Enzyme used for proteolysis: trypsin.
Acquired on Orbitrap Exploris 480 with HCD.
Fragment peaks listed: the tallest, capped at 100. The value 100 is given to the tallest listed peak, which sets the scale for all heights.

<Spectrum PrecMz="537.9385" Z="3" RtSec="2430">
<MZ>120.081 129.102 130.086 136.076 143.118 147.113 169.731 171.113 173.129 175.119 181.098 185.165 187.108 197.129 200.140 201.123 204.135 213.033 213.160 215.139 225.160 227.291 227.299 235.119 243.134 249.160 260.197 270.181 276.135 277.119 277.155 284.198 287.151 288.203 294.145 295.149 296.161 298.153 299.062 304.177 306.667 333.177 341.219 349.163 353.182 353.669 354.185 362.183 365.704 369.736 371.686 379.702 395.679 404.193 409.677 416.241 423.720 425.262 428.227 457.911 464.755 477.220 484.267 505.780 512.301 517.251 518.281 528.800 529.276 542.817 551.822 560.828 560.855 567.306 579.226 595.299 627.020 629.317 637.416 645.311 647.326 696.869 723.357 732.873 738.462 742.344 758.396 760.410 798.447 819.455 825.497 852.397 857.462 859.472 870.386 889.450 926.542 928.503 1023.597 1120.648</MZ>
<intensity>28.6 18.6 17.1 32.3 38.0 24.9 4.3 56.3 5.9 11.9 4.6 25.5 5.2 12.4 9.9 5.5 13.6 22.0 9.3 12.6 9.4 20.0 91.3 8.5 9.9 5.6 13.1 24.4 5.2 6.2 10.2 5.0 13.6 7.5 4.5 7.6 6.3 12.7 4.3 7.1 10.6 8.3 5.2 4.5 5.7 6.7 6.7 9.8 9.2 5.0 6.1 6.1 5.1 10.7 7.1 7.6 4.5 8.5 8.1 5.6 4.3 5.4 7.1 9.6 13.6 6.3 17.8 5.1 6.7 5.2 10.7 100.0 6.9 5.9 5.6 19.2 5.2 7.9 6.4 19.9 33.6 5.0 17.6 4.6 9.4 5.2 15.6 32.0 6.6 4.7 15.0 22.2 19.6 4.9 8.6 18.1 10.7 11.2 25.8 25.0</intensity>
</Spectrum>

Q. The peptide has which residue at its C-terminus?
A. K (lysine).

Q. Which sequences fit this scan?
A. FRYQQELEEEIK (0.99)

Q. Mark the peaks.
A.
147.113  y1
260.197  y2
518.281  y4
647.326  y5
760.410  y6
889.450  y7
732.873  y11++
304.177  b2
595.299  b4
298.153  b4++
723.357  b5
362.183  b5++
852.397  b6
129.102  y1-H2O
130.086  y1-NH3
629.317  y5-H2O
287.151  b2-NH3
353.182  b5-H2O++
353.669  b5-NH3++
567.306  a4
120.081  imm F
136.076  imm Y

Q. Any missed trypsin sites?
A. Yes: after R2 (1 in all).

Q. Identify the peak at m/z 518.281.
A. The m/z 518.281 peak is y4, meaning the last 4 residues (EEIK), charge 1+.

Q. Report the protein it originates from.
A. Atlastin-3 (ATL3, Q6DD88), residues 411 to 422.